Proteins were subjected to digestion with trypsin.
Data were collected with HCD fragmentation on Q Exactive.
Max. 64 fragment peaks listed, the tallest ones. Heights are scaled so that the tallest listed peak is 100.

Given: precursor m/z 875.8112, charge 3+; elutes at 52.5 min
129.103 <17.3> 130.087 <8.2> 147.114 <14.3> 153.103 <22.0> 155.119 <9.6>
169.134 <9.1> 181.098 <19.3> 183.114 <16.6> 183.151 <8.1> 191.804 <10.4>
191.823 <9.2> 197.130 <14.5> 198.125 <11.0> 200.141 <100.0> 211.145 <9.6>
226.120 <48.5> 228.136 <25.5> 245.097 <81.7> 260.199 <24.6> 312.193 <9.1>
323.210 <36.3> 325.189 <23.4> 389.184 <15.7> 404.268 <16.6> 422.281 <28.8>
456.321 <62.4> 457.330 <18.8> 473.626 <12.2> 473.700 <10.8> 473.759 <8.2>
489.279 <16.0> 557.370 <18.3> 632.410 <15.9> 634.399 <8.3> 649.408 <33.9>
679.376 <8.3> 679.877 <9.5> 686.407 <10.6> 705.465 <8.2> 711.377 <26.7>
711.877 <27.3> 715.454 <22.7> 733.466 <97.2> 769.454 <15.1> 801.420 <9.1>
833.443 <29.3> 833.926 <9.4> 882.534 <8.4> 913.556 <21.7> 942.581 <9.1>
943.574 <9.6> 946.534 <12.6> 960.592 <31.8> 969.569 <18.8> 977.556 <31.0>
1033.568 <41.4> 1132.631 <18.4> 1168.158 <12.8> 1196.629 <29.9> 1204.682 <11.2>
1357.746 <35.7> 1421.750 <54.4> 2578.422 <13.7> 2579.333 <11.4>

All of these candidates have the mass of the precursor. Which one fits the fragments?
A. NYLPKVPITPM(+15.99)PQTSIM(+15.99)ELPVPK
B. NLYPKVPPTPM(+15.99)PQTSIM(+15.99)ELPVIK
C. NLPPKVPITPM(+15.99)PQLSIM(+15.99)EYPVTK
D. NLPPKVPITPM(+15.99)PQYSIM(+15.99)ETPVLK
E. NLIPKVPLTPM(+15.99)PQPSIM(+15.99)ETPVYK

(D)
b and y ions matched in the spectrum: 1 for A, 4 for B, 9 for C, 16 for D and 2 for E.

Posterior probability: 99%
Interpreted peaks:
  200.141 a2
  245.097 internal PM(+15.99)
  456.321 y4
  1421.750 y12
  226.120 internal PQ
  1033.568 y9
  323.210 internal PPK
  1357.746 y12-CH4SO
  649.408 b6
  960.592 b9
  1196.629 y10
  833.443 y7
  422.281 internal PPKV
  711.877 y12^2 M+1
  711.377 y12^2
  228.136 b2
  260.199 y2
  325.189 b3
  969.569 y9-CH4SO
  1132.631 y10-CH4SO
  557.370 y5
  129.103 y1-H2O
  389.184 internal PQY
  769.454 y7-CH4SO
  197.130 internal VP
  147.114 y1
  946.534 y8
  1204.682 b11
  198.125 internal PQ-CO
  686.407 y6
  211.145 internal LP
  943.574 b9-NH3
  679.877 y12-CH4SO^2 M+1
  169.134 internal VP-CO
  942.581 b9-H2O
  312.193 internal PIT
  882.534 y8-CH4SO
  679.376 y12-CH4SO^2
  130.087 y1-NH3
  183.151 internal LP-CO